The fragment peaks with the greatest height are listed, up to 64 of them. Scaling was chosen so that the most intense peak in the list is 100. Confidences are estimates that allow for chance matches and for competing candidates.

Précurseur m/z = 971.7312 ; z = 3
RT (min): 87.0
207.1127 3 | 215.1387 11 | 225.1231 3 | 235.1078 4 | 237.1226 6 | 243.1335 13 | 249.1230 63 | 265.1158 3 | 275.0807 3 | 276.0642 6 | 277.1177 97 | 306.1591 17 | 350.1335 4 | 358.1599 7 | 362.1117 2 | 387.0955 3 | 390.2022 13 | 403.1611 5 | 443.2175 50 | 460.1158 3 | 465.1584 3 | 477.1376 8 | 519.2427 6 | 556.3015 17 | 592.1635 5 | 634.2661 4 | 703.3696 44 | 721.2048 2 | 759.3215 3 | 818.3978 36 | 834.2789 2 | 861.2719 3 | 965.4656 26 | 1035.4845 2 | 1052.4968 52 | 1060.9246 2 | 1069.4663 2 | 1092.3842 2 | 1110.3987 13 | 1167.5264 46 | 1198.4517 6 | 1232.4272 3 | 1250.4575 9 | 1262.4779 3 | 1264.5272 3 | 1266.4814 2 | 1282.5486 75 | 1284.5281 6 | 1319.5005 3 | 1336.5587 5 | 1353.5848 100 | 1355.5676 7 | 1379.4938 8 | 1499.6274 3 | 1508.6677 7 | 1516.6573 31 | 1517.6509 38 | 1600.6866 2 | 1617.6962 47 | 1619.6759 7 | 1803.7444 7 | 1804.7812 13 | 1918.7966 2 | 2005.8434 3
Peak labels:
internal-YA-CO 207.1127
internal-EL-CO 215.1387
internal-EL-H2O 225.1231
internal-YA 235.1078
internal-TY-CO 237.1226
internal-EL 243.1335
a2 249.1230
internal-TY 265.1158
internal-C(cam)N 275.0807
internal-DC(cam) 276.0642
b2 277.1177
y2 306.1591
internal-YAD 350.1335
internal-LED 358.1599
internal-C(cam)NS 362.1117
b3 390.2022
internal-DWT 403.1611
y3 443.2175
internal-YADD 465.1584
internal-DC(cam)NS 477.1376
b4 519.2427
y4 556.3015
b5 634.2661
y5 703.3696
y6 818.3978
y7 965.4656
y8 1052.4968
b9-H2O 1092.3842
b9 1110.3987
y9 1167.5264
y10-H2O 1264.5272
y10 1282.5486
y11-NH3 1336.5587
y11 1353.5848
y12-NH3 1499.6274
y12 1516.6573
y12 iso1 1517.6509
y13 1617.6962
y15 1918.7966
y16 2005.8434
Possible peptides:
1) FELEDC(cam)NSDWTYADDSFDFIHMR (99%)
PTMs: carbamidomethylation on C6; Monoisotopic mass: 2912.1694 Da; Bond coverage: 19 of 22; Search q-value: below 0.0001; Protein: S-adenosyl-L-methionine-dependent methyltransferase (SMACR_09972, A0A8S8ZF70); Organism: Sordaria macrospora; Measured neutral mass: 2912.172 Da

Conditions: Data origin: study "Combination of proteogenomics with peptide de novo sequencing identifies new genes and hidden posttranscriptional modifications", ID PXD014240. The sample was obtained from Sordaria macrospora. The sample: strain: R19027 (wild type); genotype: wild type; genome: PRJNA391581; material: mycelium; time: 7 days; medium: BMM liquid medium; method: trypsin digestion, pH 8. Protease for the digest: trypsin.